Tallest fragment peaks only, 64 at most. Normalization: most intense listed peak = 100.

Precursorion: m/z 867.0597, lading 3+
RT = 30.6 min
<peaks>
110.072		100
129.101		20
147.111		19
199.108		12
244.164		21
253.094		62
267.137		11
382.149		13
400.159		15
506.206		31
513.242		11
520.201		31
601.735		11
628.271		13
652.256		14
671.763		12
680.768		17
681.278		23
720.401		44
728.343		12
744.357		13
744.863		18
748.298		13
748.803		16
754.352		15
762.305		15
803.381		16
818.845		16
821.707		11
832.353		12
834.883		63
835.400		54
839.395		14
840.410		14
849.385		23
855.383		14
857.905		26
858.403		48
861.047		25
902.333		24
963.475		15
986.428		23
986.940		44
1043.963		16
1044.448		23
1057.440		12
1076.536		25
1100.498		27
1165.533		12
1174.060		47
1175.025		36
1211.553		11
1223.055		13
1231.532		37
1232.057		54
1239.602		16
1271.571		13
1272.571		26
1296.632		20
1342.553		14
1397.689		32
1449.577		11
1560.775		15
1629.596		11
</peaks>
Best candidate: HDFLDNC(+57.02)HYTGYLQDQRSTTK - near certain
Chemical formula: C111H163N33O38S
Monoisotopic mass: 2598.1557 Da
Matched intensity: 51%
Cleavages seen: 14 of 20
Order not fixed by the main ion series: N6-C7, Q14-D15, Q16-T20
Interpreted peaks:
110.072 immonium H
253.094 b2
1174.060 y19 2+
720.401 y6
1231.532 y20 2+
1397.689 y12
520.201 b8 2+
1100.498 y18 2+
861.047 precursor-H2O 3+
902.333 b7
986.428 y16 2+
129.101 y1-H2O
1296.632 y11
147.111 y1
680.768 b11 2+
1239.602 y10
818.845 b13 2+
1043.963 y17 2+
963.475 y8
1560.775 y13
400.159 b3
762.305 b12 2+
840.410 y14-H2O 2+
652.256 b10 2+
1342.553 b11-H2O
382.149 b3-H2O
628.271 b5
1223.055 y20-NH3 2+
1165.533 y19-NH3 2+
671.763 b11-H2O 2+
601.735 b9 2+
513.242 b4

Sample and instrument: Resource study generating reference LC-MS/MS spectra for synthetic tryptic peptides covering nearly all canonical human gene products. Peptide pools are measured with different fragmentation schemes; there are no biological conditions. Fragmented using HCD. Sample: chemically synthesised peptides.